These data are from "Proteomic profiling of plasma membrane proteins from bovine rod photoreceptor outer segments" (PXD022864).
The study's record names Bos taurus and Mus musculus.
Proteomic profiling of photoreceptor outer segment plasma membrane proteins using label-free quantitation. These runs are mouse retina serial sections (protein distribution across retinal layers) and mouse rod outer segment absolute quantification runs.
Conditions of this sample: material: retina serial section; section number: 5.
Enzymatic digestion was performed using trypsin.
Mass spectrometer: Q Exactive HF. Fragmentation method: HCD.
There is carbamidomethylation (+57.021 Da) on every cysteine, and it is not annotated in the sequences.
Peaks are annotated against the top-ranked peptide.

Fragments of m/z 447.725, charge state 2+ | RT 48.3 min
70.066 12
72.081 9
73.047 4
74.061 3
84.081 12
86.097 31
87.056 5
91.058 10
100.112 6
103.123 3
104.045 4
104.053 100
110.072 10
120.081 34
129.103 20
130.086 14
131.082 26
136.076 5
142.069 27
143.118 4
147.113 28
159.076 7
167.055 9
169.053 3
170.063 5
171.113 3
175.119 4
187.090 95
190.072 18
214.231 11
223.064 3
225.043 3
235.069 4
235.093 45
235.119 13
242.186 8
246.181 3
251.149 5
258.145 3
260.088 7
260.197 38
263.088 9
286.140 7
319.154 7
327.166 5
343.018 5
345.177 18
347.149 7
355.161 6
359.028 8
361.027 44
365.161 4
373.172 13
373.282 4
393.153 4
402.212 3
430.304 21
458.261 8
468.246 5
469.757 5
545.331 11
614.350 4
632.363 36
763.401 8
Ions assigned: 147.113 y1 +K | 545.331 y5 | 632.363 y6 +S | 763.401 y7 +M | 263.088 b2 +MM | 129.103 y1-H2O | 130.086 y1-NH3 | 614.350 y6-H2O | 235.093 a2 | 286.140 TPS internal | 70.066 imm P | 74.061 imm T | 84.081 imm K-NH3 | 86.097 imm L/I | 104.053 imm M
Best candidate: MMSLTPSK
Match confidence: high
Calculated mass: 893.4351 Da
Matched intensity: 38%
Source protein: Serine protease HTRA1 (HTRA1, F1N152)
Organism: Bos taurus
Residues the ladder does not order: L4-S7